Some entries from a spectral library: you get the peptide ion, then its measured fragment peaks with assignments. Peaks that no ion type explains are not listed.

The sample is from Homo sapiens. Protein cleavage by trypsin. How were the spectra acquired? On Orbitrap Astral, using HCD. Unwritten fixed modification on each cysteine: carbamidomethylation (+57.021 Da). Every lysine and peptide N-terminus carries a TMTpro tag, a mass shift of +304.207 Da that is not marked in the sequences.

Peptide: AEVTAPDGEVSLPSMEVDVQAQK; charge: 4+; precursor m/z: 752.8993
185.0924 16 internal PS
187.1075 10 internal VS
213.0862 17 internal PD
270.1078 12 internal PDG
305.2137 10 tag ion
360.1575 9 internal MEV
399.1494 49 internal PDGE
445.1733 22 internal PSME
451.3190 70 y1
498.2174 17 internal PDGEV
505.2919 26 b2
544.2416 10 internal PSMEV
562.3531 17 y2-NH3
579.3781 23 y2
585.2487 7 internal PDGEVS
604.3629 36 b3
650.4154 40 y3
659.2669 15 internal PSMEVD
687.3982 20 b4-H2O
705.4095 41 b4
748.4497 19 a5
758.4382 24 b5-H2O
761.4452 14 y4-NH3
768.4040 9 y11++
776.4482 100 b5
778.4734 22 y4
824.9528 9 y12++
877.5425 8 y5
988.5286 9 b7
992.5705 14 y6
Confidence in the match: confident